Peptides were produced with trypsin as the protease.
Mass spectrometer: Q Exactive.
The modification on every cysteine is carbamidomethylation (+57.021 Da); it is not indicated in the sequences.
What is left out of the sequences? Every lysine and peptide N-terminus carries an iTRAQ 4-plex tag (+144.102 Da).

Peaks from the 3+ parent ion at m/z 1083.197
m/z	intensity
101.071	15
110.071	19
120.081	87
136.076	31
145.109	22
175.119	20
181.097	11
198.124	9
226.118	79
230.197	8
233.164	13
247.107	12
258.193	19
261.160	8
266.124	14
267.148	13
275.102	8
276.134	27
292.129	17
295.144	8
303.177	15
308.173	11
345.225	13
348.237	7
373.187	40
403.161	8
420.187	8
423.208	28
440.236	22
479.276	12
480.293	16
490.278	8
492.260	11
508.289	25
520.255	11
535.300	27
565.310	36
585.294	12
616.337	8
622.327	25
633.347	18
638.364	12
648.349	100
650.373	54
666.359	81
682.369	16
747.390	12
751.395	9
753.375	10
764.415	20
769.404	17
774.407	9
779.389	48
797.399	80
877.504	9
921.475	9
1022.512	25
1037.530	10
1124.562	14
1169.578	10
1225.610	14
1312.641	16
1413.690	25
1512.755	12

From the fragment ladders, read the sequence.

Neutral precursor mass: 3246.569 Da, from m/z 1083.197 at charge 3+.

The y series is read from the C-terminus and starts from water plus a proton (19.018):
y1 175.119: +156.101 = R
y2 303.177: +128.058 = Q
y3 440.236: +137.059 = H
y5 650.373: +210.137 = a gap consistent with L/I + P
y6 764.415: +114.042 = N
y7 877.504: +113.089 = L/I
y8 1037.530: +160.026 = C(+57.02)
y9 1124.562: +87.032 = S
y10 1225.610: +101.048 = T
y11 1312.641: +87.031 = S
y12 1413.690: +101.049 = T
y13 1512.755: +99.065 = V
Beyond the last y ion, up to the whole peptide (MH+): 1734.82 = a gap of unknown composition

We read the b series from the N-terminus, starting from a proton (1.007):
b1 258.193: +257.186 = L/I with the terminal +144.10
b2 345.225: +87.032 = S
b3 508.289: +163.064 = Y
b4 565.310: +57.021 = G
b5 666.359: +101.049 = T
b6 797.399: +131.040 = M
b8 1022.512: +225.113 = a gap consistent with P + Q
b9 1169.578: +147.066 = F

Joining the ladders at b 1169.578 and y 1512.755: 566.25 = a gap of unknown composition

Combined: LSYGTM[225.113 Da]F[566.25 Da]VTSTSCLN[210.137 Da]HQR. These steps give only the mass of each gap. L is written for L/I.

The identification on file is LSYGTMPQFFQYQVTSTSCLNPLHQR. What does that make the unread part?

225.113 = PQ (calculated 225.111)
566.25 = FQYQ (calculated 566.249)
210.137 = PL (calculated 210.137)
Calculated mass 3246.571 Da; observed 3246.569 Da.

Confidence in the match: 99%
Explained peaks:
| m/z | ion |
|---|---|
| 101.071 | imm. Q |
| 110.071 | imm. H |
| 120.081 | imm. F |
| 136.076 | imm. Y |
| 145.109 | tag ion |
| 175.119 | y1 |
| 198.124 | internal PQ-CO |
| 226.118 | internal PQ |
| 230.197 | a1 |
| 258.193 | b1 |
| 266.124 | internal HQ |
| 267.148 | internal FF-CO |
| 276.134 | internal QF |
| 292.129 | internal QY |
| 295.144 | internal FF |
| 303.177 | y2 |
| 345.225 | b2 |
| 373.187 | internal PQF |
| 420.187 | internal QYQ |
| 423.208 | y3-NH3 |
| 440.236 | y3 |
| 480.293 | a3 |
| 490.278 | b3-H2O |
| 508.289 | b3 |
| 520.255 | internal PQFF |
| 565.310 | b4 |
| 633.347 | y5-NH3 |
| 638.364 | a5 |
| 648.349 | b5-H2O |
| 650.373 | y5 |
| 666.359 | b5 |
| 747.390 | y6-NH3 |
| 764.415 | y6 |
| 769.404 | a6 |
| 779.389 | b6-H2O |
| 797.399 | b6 |
| 877.504 | y7 |
| 1022.512 | b8 |
| 1037.530 | y8 |
| 1124.562 | y9 |
| 1169.578 | b9 |
| 1225.610 | y10 |
| 1312.641 | y11 |
| 1413.690 | y12 |
| 1512.755 | y13 |